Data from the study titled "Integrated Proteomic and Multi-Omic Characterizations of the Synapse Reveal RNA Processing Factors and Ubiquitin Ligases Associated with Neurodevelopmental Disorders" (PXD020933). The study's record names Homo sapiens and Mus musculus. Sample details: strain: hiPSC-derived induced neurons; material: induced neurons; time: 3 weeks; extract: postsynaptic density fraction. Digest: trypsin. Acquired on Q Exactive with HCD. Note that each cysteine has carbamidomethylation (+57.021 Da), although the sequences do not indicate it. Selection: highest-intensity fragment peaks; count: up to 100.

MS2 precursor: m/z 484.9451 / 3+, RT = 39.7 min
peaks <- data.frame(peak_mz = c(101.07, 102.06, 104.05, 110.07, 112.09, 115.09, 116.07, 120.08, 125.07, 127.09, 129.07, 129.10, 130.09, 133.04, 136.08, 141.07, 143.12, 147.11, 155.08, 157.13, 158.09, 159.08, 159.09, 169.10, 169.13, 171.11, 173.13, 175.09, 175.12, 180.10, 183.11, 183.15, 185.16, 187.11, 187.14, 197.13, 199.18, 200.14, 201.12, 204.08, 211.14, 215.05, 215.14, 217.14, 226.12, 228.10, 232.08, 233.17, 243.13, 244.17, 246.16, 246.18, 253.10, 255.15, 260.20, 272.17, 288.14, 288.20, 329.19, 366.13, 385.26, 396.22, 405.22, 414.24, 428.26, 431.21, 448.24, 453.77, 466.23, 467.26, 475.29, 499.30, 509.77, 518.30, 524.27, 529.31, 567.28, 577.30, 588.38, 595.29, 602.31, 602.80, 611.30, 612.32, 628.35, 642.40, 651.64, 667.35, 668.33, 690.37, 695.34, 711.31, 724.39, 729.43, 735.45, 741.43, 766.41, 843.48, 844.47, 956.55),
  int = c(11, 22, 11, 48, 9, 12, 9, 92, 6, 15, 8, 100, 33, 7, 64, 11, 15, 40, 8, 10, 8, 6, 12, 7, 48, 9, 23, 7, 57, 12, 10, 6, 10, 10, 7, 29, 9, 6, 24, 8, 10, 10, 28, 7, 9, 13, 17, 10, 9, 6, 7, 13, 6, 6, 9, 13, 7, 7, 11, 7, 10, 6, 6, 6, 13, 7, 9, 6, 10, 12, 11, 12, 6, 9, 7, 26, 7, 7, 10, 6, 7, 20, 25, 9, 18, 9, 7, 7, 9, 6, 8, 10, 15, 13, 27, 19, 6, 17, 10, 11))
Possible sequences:
  PVGDKLNSLTVGPR	0.99
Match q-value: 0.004; Protein match: Catalase (CAT, P00432); Protein positions: 34-47; Organism: Bos taurus; Observed mass: 1451.813 Da; Peptide ends: one end was not made by the enzyme
Labelled peaks:
m/z 112.09: R-NH3 immonium
m/z 158.09: y1-NH3
m/z 169.13: a2
m/z 175.12: y1
m/z 197.13: b2
m/z 255.15: y2-NH3
m/z 272.17: y2
m/z 329.19: y3
m/z 428.26: y4
m/z 529.31: y5
m/z 642.40: y6
m/z 724.39: b7
m/z 729.43: y7
m/z 843.48: y8
m/z 956.55: y9